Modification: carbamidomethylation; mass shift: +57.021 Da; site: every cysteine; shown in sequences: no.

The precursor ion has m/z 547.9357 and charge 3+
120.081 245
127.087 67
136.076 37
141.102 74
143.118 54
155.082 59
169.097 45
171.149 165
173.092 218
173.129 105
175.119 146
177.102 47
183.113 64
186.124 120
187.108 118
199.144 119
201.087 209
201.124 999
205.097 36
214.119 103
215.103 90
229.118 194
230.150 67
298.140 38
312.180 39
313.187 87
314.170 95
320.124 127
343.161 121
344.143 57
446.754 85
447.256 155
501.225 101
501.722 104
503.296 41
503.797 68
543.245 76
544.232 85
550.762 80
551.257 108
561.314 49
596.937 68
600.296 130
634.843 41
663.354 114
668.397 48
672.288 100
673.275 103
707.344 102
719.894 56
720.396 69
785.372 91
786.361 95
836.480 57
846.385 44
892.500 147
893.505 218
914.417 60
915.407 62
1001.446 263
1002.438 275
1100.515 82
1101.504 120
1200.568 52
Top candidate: DLN(deam)VVVSELEACHR (0.95)
Modifications: deamidation on N3 | Observed mass: 1640.785 Da | Order taken from the database: D1-L2, A11-C12
Annotation:
120.081 245 ?
127.087 67 ?
136.076 37 ?
141.102 74 ?
143.118 54 ?
155.082 59 ?
169.097 45 ?
171.149 165 ?
173.092 218 ?
173.129 105 ?
175.119 146 y1
177.102 47 ?
183.113 64 ?
186.124 120 ?
187.108 118 ?
199.144 119 ?
201.087 209 ?
201.124 999 a2
205.097 36 ?
214.119 103 ?
215.103 90 ?
229.118 194 b2
230.150 67 ?
298.140 38 ?
312.180 39 y2
313.187 87 ?
314.170 95 int(N(deam)VV)
320.124 127 ?
343.161 121 ?
344.143 57 b3
446.754 85 ?
447.256 155 ?
501.225 101 y8^2
501.722 104 y8^2 M+1
503.296 41 ?
503.797 68 ?
543.245 76 y4
544.232 85 ?
550.762 80 y9^2
551.257 108 ?
561.314 49 ?
596.937 68 ?
600.296 130 y10^2
634.843 41 ?
663.354 114 ?
668.397 48 ?
672.288 100 y5
673.275 103 ?
707.344 102 y12^2
719.894 56 ?
720.396 69 ?
785.372 91 y6
786.361 95 ?
836.480 57 ?
846.385 44 ?
892.500 147 ?
893.505 218 ?
914.417 60 y7
915.407 62 ?
1001.446 263 y8
1002.438 275 ?
1100.515 82 y9
1101.504 120 ?
1200.568 52 ?

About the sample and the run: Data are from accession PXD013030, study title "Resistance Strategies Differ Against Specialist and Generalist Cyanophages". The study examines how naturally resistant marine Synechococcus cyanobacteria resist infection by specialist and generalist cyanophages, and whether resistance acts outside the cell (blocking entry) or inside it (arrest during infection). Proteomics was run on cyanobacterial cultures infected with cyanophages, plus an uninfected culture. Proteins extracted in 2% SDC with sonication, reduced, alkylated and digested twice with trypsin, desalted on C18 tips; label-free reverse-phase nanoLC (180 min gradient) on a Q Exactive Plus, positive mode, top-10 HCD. Sample details: organism: Synechococcus; treatment: cyanophage infection. The protease used was trypsin. The fragments were produced by HCD.